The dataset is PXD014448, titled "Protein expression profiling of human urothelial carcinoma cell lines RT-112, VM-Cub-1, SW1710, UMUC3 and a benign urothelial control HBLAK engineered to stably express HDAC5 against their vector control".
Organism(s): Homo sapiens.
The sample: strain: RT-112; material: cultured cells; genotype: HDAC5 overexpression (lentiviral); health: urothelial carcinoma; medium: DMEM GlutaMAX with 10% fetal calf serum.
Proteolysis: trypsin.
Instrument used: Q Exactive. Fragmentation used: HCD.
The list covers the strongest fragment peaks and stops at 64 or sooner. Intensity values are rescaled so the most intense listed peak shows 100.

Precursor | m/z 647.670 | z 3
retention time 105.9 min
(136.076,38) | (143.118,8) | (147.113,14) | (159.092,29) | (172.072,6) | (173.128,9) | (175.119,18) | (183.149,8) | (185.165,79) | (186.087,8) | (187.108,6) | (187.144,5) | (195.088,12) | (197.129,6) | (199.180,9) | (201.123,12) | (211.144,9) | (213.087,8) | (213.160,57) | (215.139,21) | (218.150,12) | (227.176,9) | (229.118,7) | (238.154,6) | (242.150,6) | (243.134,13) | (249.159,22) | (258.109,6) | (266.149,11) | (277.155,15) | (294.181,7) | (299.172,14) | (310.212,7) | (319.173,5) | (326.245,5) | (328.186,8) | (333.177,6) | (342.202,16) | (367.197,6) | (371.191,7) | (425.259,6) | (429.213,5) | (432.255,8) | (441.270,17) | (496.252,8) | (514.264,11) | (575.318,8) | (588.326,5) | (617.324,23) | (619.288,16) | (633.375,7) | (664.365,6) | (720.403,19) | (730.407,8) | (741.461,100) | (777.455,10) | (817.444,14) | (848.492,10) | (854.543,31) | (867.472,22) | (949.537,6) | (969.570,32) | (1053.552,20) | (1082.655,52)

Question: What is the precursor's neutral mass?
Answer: By the relation M = (m/z − 1.00728) × 3, M is 1939.988 Da.

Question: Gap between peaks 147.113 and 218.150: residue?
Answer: With a residue mass of 71.037, alanine (A) matches the gap of 71.037.

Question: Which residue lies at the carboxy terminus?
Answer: Lysine [K].

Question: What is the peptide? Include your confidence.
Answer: IYLGQLEC(cam)FSLGNLDAK [90%]

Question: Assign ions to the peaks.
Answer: 136.08 = imm(Y); 147.11 = y1; 201.12 = y2-NH3; 218.15 = y2; 249.16 = a2; 277.16 = b2; 333.18 = y3; 575.32 = b5; 617.32 = y6; 730.41 = y7; 817.44 = b7
Probable co-eluting peptide: VILDLPLVIGSR, charge 2, m/z 647.91; its peaks: 175.12 = y1; 213.16 = b2; 319.17 = y3; 326.25 = b3; 432.26 = y4; 441.27 = b4; 741.46 = y7; 854.54 = y8; 969.57 = y9; 1082.66 = y10